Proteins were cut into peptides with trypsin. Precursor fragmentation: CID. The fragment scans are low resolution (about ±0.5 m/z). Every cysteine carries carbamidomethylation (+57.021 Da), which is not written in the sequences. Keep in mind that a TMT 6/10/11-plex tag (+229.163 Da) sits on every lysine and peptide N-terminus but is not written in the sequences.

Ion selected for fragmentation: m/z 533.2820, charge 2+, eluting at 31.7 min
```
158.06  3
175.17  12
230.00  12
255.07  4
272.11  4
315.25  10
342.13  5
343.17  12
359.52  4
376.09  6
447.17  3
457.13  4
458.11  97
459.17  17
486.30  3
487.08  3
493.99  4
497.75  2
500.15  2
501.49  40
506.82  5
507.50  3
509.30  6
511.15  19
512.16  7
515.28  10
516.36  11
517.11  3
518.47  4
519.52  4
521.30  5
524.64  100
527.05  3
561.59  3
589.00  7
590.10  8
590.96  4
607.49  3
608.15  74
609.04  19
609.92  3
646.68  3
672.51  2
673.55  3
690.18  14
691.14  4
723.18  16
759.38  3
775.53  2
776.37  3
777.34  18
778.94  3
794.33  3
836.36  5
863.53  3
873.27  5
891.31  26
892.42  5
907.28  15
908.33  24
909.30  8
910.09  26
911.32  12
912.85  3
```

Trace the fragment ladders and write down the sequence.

The neutral mass is 1064.549 Da for the 2+ precursor at m/z 533.2820.

From a start of water plus a proton (19.018), the y ions read from the C-terminal end:
y1 175.17: +156.15 = R
y3 376.09: +200.92 = a gap (could be N + S, in either order)
y5 608.15: +232.06 = a gap (could be M + T, in either order)
y6 723.18: +115.03 = D
From the final y ion to the whole peptide (MH+): 342.38 = L/I with the terminal +229.16

b series, reading in from the N-terminus, initial value a proton (1.007):
b1 343.17: +342.16 = L/I with the terminal +229.16
b2 458.11: +114.94 = D
b4 690.18: +232.07 = a gap (could be M + T, in either order)
b5 777.34: +87.16 = S
b6 891.31: +113.97 = N
The last b ion falls 156.24 short of MH+ minus water, which corresponds to R

Partial sequence: LD{232.07}SNR. Mass does not tell L from I, so L stands for either.

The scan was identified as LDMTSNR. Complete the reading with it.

MT weighs 232.088, for the gap of 232.07.
The peptide's calculated mass is 1064.549 Da.

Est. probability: 0.99
Annotation:
y1-NH3	158.06
y1	175.17
y4-H2O^2	230.00
y2-NH3	272.11
a1	315.25
b1	343.17
y3	376.09
b2	458.11
b2 isotope	459.17
precursor-H2O^2	524.64
y5-H2O	590.10
y5	608.15
y5 isotope	609.04
b4	690.18
b4 isotope	691.14
y6	723.18
b5	777.34
b6-H2O	873.27
b6	891.31
b6 isotope	892.42